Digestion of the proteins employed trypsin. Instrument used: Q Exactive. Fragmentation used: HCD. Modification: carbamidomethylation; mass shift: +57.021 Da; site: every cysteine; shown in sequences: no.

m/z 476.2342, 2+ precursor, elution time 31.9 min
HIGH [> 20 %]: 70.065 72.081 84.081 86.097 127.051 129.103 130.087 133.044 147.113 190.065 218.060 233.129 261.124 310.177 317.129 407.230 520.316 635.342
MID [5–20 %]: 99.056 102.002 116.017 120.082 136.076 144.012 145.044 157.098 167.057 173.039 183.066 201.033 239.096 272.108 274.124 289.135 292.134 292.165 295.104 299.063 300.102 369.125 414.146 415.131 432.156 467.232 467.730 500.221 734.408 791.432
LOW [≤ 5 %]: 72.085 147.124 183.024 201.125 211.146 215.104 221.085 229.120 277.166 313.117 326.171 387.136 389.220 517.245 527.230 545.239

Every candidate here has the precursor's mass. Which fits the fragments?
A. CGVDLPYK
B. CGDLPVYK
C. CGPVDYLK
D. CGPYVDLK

CGVDLPYK, listed as A.

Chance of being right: 99%
Fragment assignments: 147.113 is y1; 310.177 is y2; 407.230 is y3; 520.316 is y4; 635.342 is y5; 734.408 is y6; 791.432 is y7; 218.060 is b2; 317.129 is b3; 432.156 is b4; 545.239 is b5; 129.103 is y1-18; 130.087 is y1-17; 292.165 is y2-18; 389.220 is y3-18; 414.146 is b4-18; 527.230 is b5-18; 133.044 is a1; 190.065 is a2; 289.135 is a3; 517.245 is a5; 467.232 is precursor-18(2+); 157.098 is int(GV); 201.125 is int(DL-28); 211.146 is int(LP); 215.104 is int(VD); 229.120 is int(DL); 233.129 is int(PY-28); 261.124 is int(PY); 326.171 is int(DLP); 70.065 is immonium P; 72.081 is immonium V; 84.081 is immonium K-17; 86.097 is immonium L/I; 136.076 is immonium Y